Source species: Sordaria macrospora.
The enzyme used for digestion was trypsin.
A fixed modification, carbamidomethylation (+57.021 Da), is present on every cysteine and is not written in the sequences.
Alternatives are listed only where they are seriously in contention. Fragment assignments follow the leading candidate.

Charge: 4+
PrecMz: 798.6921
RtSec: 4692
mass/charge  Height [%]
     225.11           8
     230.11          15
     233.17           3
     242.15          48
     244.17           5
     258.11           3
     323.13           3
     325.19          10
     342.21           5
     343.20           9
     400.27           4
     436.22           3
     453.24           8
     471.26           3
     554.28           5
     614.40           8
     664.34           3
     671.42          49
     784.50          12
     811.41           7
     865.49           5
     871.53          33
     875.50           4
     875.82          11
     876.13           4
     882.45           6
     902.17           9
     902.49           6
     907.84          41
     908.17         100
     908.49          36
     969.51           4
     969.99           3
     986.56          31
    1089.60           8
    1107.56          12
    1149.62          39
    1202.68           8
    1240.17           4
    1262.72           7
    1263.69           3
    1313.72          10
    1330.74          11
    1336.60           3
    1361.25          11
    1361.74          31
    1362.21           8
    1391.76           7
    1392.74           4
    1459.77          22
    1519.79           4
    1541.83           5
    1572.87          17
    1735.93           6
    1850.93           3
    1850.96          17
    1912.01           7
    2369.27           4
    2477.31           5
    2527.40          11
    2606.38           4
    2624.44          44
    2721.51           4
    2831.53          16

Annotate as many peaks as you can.
244.17: y2; 400.27: y3; 614.40: y5; 671.42: y6; 784.50: y7; 871.53: y8; 986.56: y9; 1149.62: y10; 1262.72: y11; 1391.76: y12; 1519.79: y13; 2527.40: y22; 2624.44: y23; 2721.51: y24; 1361.25: y24(2+); 907.84: y24(3+); 242.15: b2; 343.20: b3; 471.26: b4; 2831.53: y25-H2O; 325.19: b3-H2O; 453.24: b4-H2O; 1541.83: b14-H2O; 1912.01: b17-H2O; 230.11: internal QT; 258.11: internal QE

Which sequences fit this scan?
LQTQPPGTILREPQIQELYDSIGTLRPK
Confidence: 0.99

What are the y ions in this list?
y2, y3, y5, y6, y7, y8, y9, y10, y11, y12, y13, y22, y23 and y24.

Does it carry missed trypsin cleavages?
1, on the C-terminal side of R11.